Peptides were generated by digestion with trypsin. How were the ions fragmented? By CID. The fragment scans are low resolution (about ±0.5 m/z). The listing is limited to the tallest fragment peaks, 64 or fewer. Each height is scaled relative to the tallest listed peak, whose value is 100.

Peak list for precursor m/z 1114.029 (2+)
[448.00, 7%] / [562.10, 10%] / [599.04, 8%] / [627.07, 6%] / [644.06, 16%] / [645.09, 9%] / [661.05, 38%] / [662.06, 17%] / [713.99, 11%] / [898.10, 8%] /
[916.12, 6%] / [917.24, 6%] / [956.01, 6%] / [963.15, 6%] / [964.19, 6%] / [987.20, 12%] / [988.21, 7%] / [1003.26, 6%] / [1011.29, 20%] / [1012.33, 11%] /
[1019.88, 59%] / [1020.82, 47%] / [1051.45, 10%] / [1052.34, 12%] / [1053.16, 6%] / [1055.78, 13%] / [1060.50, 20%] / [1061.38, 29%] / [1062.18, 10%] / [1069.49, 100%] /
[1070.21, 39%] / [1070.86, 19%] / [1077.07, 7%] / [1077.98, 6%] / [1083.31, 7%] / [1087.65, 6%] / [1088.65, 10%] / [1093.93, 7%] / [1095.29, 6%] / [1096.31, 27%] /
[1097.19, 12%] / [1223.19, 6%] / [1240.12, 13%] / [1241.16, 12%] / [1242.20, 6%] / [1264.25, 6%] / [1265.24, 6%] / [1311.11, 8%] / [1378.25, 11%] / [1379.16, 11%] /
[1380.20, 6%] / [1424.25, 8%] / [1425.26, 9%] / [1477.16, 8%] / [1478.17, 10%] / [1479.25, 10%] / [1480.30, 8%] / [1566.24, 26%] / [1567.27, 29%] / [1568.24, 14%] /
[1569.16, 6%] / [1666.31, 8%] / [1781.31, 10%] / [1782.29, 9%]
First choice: VNYANVSTNNYALDEIQEVA
Confidence: 0.99
Mods: none
Chemical formula: C96H147N25O36
Intensity explained: 30%
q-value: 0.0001
Observed mass: 2226.043 Da
Assignments: 448.00 is b4 | 562.10 is b5 | 644.06 is b6-NH3 | 661.05 is b6 | 662.06 is b6 13C | 898.10 is y8-H2O | 916.12 is y8 | 963.15 is b9 | 987.20 is y9 | 988.21 is y9 13C | 1077.07 is b10 | 1223.19 is b11-NH3 | 1240.12 is b11 | 1241.16 is b11 13C | 1264.25 is y11 | 1265.24 is y11 13C | 1311.11 is b12 | 1378.25 is y12 | 1379.16 is y12 13C | 1424.25 is b13 | 1566.24 is y14 | 1567.27 is y14 13C